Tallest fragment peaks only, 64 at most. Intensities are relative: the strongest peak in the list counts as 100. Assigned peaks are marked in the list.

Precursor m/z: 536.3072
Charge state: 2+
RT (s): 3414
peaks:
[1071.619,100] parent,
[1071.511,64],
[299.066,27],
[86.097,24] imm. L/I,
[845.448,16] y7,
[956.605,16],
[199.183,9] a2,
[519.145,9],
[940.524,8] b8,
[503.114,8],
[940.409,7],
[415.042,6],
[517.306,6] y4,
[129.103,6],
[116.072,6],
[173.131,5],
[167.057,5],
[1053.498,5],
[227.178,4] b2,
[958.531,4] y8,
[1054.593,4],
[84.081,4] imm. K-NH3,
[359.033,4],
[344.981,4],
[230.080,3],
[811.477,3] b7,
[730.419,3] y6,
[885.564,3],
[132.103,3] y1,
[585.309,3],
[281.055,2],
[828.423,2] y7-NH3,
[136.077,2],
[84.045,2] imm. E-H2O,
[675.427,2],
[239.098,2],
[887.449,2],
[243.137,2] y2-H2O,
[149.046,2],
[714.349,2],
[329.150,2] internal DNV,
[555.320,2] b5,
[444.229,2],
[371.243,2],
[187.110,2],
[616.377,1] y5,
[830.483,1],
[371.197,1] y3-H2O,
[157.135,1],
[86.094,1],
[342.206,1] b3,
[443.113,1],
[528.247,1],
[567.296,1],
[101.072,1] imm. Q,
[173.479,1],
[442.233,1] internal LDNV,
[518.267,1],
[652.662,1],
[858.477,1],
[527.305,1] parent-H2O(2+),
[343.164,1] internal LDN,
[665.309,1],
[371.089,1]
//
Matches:
1) LLDNVKQEL - 0.99
Formula: C47H82N12O16; Theoretical neutral mass: 1070.5972 Da; Intensity explained: 49%; Bonds covered: 7 of 8; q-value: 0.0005; Taxon: Homo sapiens; Neutral mass: 1070.600 Da; Stretches of unproven order: K6-Q7

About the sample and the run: Sample organism: Homo sapiens. Sample details: run type: fraction series; strain: SK-N-MC expressing HLA-A*02:01; material: cells; health: Ewing sarcoma; treatment: untreated; extract: HLA class I peptides (bb7.2 immunoprecipitation); fraction: 8. The peptides were analyzed without enzymatic digestion. These spectra were measured on Orbitrap Fusion.